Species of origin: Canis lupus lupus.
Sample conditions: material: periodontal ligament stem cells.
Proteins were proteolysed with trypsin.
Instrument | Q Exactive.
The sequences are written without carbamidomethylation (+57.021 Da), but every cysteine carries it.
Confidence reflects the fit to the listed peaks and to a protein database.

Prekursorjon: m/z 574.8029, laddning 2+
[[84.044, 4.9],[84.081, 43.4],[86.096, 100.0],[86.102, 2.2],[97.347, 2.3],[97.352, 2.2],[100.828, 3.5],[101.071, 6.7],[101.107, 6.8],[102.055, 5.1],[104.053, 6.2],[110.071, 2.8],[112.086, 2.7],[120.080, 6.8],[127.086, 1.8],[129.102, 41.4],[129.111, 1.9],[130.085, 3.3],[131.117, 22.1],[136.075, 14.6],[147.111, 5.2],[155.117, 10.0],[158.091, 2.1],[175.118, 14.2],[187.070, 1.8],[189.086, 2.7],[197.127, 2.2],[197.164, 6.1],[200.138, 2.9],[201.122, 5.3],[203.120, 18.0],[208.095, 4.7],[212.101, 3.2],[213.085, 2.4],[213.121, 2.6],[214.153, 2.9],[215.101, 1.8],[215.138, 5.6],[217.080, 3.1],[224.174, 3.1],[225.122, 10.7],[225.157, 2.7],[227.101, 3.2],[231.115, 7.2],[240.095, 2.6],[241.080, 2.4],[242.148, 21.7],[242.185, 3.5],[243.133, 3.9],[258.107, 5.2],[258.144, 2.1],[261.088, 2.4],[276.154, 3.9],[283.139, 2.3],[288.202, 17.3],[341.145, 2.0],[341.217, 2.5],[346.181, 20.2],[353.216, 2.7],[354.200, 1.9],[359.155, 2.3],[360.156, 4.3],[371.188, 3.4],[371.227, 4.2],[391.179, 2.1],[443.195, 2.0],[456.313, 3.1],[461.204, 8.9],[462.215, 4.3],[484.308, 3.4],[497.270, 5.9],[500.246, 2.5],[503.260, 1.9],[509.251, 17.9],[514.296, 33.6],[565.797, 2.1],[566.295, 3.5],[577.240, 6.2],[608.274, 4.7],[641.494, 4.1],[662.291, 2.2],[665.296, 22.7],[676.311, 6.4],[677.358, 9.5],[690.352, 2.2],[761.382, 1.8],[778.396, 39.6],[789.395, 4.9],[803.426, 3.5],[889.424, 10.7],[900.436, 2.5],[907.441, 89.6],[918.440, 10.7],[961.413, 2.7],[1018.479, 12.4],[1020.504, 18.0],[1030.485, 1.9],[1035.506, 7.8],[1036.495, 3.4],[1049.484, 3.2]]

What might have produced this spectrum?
{"IQETYPELR": "99%"}

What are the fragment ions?
immonium L/I at 86.096; y7+ at 907.441; y4+ at 514.296; b2+ at 242.148; y8-H2O++ at 509.251; y2+ at 288.202; immonium Y at 136.075; y1+ at 175.118; y8-NH3+ at 1018.479; b2-NH3+ at 225.122; y5+ at 677.358; y8+ at 1035.506; immonium Q at 101.071; y4-NH3+ at 497.270; internal-EL-CO at 215.138; internal-QE at 258.107; immonium E at 102.055; immonium E-H2O at 84.044; internal-EL at 243.133; b3+ at 371.188; internal-PE at 227.101; a2+ at 214.153; immonium R-NH3 at 112.086; internal-QE-H2O at 240.095; internal-QET at 359.155; parent-H2O++ at 565.797; y1-NH3+ at 158.091; internal-QET-H2O at 341.145; immonium R at 129.111; y6-NH3+ at 761.382

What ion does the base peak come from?
m/z 86.096 = immonium L/I; the immonium ion of leucine or isoleucine.

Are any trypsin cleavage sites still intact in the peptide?
No, none.

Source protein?
Sidoreflexin (SFXN1, A0A8C0M3P6), residues 306 to 314.